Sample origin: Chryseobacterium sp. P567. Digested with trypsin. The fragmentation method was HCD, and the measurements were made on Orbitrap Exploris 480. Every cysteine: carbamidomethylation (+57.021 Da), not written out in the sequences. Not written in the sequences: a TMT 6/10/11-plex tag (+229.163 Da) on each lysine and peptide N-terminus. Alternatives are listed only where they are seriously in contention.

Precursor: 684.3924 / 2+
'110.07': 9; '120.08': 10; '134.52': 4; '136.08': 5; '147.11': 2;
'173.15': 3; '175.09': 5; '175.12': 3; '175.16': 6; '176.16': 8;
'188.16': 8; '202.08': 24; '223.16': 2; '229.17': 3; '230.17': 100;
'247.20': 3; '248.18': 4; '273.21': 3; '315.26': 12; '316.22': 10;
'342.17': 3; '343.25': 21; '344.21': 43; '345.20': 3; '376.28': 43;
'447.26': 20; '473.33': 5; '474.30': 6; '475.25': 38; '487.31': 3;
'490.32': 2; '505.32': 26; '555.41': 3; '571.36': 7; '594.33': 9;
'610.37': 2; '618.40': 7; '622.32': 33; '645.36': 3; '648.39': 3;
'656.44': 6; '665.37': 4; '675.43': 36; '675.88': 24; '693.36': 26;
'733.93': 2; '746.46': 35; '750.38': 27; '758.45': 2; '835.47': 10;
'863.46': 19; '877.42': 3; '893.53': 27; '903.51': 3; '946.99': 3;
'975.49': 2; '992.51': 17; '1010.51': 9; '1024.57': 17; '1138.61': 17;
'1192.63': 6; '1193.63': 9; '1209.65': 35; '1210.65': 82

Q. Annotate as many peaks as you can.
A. 120.08 imm(F) | 230.17 intact tag | 316.22 a1 | 344.21 b1 | 376.28 y1 | 447.26 a2 | 475.25 b2 | 487.31 y2-H2O | 505.32 y2 | 594.33 a3 | 618.40 y3 | 622.32 b3 | 665.37 a4 | 675.43 y4 | 675.88 p-NH3²⁺ | 693.36 b4 | 746.46 y5 | 750.38 b5 | 835.47 a6 | 863.46 b6 | 893.53 y6 | 992.51 b7 | 1024.57 y7

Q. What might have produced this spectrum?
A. NMFAGIEK 99%

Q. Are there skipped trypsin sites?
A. Zero.

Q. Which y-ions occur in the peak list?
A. y1, y2, y3, y4, y5, y6 and y7.

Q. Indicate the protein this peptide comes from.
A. Transcription antitermination protein NusB (EU348_01975, A0A411DHY2, Chryseobacterium indologenes), residues 31 to 38; number of other genes with the same peptide: 2.